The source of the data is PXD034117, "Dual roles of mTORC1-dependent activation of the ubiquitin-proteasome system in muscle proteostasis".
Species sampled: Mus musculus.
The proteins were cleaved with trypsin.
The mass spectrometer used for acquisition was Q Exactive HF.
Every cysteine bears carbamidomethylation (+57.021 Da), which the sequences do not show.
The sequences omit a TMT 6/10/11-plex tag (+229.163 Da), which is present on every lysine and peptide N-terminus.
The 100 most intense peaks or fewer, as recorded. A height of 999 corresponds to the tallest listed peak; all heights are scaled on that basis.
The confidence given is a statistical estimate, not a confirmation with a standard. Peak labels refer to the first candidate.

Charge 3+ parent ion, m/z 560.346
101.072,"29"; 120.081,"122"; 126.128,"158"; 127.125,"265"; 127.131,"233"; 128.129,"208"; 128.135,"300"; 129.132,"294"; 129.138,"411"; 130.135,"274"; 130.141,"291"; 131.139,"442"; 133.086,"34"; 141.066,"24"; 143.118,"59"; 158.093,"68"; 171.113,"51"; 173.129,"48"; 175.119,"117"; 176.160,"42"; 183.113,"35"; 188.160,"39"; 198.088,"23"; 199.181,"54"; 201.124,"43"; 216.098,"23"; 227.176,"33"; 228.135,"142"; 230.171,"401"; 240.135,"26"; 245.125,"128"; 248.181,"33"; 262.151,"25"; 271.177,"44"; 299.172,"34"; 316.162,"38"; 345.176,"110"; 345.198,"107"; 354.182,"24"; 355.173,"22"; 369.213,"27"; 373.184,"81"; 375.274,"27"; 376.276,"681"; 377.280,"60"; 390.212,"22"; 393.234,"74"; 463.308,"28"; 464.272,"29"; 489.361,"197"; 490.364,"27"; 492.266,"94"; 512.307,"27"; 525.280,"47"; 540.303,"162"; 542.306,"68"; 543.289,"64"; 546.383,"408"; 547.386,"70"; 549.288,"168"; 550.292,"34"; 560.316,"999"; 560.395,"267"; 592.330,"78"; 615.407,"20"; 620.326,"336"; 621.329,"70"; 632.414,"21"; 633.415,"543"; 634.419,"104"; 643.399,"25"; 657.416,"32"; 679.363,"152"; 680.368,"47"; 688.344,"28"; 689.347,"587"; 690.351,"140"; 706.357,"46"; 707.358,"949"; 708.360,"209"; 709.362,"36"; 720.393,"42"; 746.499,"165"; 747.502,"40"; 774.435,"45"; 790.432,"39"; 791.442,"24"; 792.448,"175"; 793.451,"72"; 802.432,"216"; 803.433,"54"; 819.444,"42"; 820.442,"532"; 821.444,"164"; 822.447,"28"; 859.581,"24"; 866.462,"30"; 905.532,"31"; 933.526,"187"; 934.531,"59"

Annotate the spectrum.
b5 707.36, y1 376.28, b5-H2O 689.35, y4 633.42, b6 820.44, reporter ion 131.14, reporter ion 129.14, y3 546.38, intact tag 230.17, b4 620.33, reporter ion 128.14, reporter ion 129.13, reporter ion 130.14, reporter ion 130.14, reporter ion 127.13, reporter ion 127.13, b6-H2O 802.43, b5 isotope 708.36, reporter ion 128.13, y2 489.36, b7 933.53, a6 792.45, b3 549.29, y5 746.50, b6 isotope 821.44, reporter ion 126.13, a5 679.36, b5-H2O isotope 690.35, immonium F 120.08, b1 345.20, y4 isotope 634.42, b2 492.27, a4 592.33, a6 isotope 793.45, y3 isotope 547.39, b4 isotope 621.33, y1 isotope 377.28, int(GL-CO) 143.12, b7 isotope 934.53, b6-H2O isotope 803.43, int(LL-CO) 199.18, int(GL) 171.11, int(SL-CO) 173.13, a5 isotope 680.37, int(SL) 201.12, y5 isotope 747.50, b5 2nd isotope 709.36, int(SL-H2O) 183.11, b3 isotope 550.29, int(LL) 227.18, a7 905.53, a2 464.27, b6 2nd isotope 822.45, y2 isotope 490.36, y6 859.58, int(GAS) 216.10, int(GAS-H2O) 198.09, y4-H2O 615.41

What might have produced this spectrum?
DFGASLLLSGLK
Chance of being right: 99%

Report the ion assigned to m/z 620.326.
m/z 620.326 is identified as b4, representing the first 4 residues (DFGA), charge 1+.

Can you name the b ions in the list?
b1, b2, b3, b4, b5, b6 and b7.

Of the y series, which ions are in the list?
y1, y2, y3, y4, y5 and y6.